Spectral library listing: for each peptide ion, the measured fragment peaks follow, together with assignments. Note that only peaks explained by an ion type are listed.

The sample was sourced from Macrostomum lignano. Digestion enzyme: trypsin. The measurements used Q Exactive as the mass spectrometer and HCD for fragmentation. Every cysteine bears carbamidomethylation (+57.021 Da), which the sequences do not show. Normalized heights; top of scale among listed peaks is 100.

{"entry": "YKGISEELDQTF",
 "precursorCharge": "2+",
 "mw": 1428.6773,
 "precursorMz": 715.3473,
 "ms2": [[101.072,18,"Q immonium"],[102.055,10,"E immonium"],[120.081,100,"F immonium"],[136.076,51,"Y immonium"],[166.087,77,"y1"],[249.123,15,"y2-H2O"],[267.134,49,"y2"],[292.166,22,"b2"],[328.114,10,"internal-SEE-H2O"],[345.140,9,"internal-DQT"],[346.124,16,"internal-SEE"],[349.186,7,"b3"],[377.181,9,"y3-H2O"],[434.275,8,"a4"],[462.272,11,"b4"],[807.391,16,"b7"],[920.469,7,"b8"],[1035.504,12,"b9"]]}
Conf.: very strong, 99%

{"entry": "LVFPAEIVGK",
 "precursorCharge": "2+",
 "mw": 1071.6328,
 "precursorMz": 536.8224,
 "ms2": [[120.081,100,"F immonium"],[129.102,35,"y1-H2O"],[130.086,6,"y1-NH3"],[141.102,9,"internal-PA-CO"],[147.113,9,"y1"],[169.097,11,"internal-PA"],[185.165,95,"a2"],[201.087,5,"internal-AE"],[204.134,17,"y2"],[213.160,53,"b2"],[215.139,6,"internal-EI-CO"],[243.132,4,"internal-EI"],[298.140,33,"internal-PAE"],[303.203,12,"y3"],[314.170,11,"internal-AEI"],[316.166,5,"internal-FPA"],[357.213,52,"y7++"],[411.225,28,"internal-PAEI"],[416.285,8,"y4"],[430.747,4,"y8++"],[445.207,10,"internal-FPAE"],[510.292,13,"internal-PAEIV"],[545.332,5,"y5"],[616.366,18,"y6"],[713.420,36,"y7"],[860.488,17,"y8"]]}
Conf.: very strong, 99%